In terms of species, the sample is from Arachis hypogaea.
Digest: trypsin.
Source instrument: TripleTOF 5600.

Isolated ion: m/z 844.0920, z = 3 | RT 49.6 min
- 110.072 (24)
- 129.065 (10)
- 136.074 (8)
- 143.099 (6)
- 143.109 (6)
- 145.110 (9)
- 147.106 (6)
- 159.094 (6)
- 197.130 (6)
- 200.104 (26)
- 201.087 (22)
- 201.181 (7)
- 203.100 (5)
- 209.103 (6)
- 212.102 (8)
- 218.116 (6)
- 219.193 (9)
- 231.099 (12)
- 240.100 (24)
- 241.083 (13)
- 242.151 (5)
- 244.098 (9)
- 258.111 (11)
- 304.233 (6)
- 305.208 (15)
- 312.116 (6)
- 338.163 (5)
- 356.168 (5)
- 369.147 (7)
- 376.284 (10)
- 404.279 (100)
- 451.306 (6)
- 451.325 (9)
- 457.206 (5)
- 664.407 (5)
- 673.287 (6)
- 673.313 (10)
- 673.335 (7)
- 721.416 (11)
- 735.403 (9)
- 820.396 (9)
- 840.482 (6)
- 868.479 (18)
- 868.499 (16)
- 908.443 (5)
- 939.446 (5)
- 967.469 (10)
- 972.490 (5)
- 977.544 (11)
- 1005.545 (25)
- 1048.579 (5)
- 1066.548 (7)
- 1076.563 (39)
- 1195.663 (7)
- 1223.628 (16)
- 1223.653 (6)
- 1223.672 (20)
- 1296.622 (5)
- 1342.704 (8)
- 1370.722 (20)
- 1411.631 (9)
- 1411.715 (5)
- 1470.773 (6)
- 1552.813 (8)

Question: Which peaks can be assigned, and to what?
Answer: y2 218.116 | b1 404.279 | b3 664.407 | b4 721.416 | b5 868.479 | b6 1005.545 | b7 1076.563 | b8 1223.653 | b9 1370.722 | b10 2+ 735.403 | y2-H2O 200.104 | y2-NH3 201.087 | y4-H2O 457.206 | b11-H2O 1552.813 | a1 376.284 | a6 977.544 | a8 1195.663 | int(HA) 209.103 | int(TE) 231.099 | int(QE-H2O) 240.100 | int(QL) 242.151 | int(QE) 258.111 | int(PYGFHA) 673.313 | Imm-H 110.072 | Imm-Y 136.074

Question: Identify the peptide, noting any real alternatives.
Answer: (itraq8)-VPYGFHAFFVTEDQLQEQA
Probability correct: 0.99